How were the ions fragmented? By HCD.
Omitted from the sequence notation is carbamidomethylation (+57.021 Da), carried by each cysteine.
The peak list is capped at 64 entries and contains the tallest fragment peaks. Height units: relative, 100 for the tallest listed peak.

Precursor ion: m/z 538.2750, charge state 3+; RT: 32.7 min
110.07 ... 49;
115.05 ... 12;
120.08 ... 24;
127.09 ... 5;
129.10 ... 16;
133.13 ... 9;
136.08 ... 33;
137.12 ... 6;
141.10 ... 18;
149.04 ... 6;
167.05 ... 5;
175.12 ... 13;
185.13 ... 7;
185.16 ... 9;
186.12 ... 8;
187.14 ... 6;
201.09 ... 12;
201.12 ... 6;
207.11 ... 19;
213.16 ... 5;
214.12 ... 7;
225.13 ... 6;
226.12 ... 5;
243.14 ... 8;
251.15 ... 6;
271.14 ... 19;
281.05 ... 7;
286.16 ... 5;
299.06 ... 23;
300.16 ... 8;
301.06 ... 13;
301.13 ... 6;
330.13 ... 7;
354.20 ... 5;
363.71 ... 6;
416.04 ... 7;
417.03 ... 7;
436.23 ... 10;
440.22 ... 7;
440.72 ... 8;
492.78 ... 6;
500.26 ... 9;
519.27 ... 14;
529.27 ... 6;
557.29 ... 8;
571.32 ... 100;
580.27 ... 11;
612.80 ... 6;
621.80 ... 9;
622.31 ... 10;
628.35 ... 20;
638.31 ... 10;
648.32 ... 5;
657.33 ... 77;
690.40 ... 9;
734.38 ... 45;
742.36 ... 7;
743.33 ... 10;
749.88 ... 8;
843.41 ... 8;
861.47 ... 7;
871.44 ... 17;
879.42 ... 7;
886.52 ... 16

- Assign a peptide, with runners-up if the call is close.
  [+43.0058]-AGKAEELHYPLGER, 0.99

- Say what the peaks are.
  - imm(H), 110.07
- b1, 115.05
- imm(Y), 136.08
- y1, 175.12
- GK internal, 186.12
- AE internal, 201.09
- LH internal, 251.15
- y5²⁺, 286.16
- b3, 300.16
- HY internal, 301.13
- AEE internal, 330.13
- y7²⁺, 436.23
- b8²⁺, 440.22
- y13³⁺, 500.26
- y9²⁺, 557.29
- y5, 571.32
- y10-H2O²⁺, 612.80
- y10²⁺, 621.80
- y10²⁺ iso1, 622.31
- y11-H2O²⁺, 648.32
- y11²⁺, 657.33
- y6, 734.38
- b7, 742.36
- y13²⁺, 749.88
- y7, 871.44
- b8, 879.42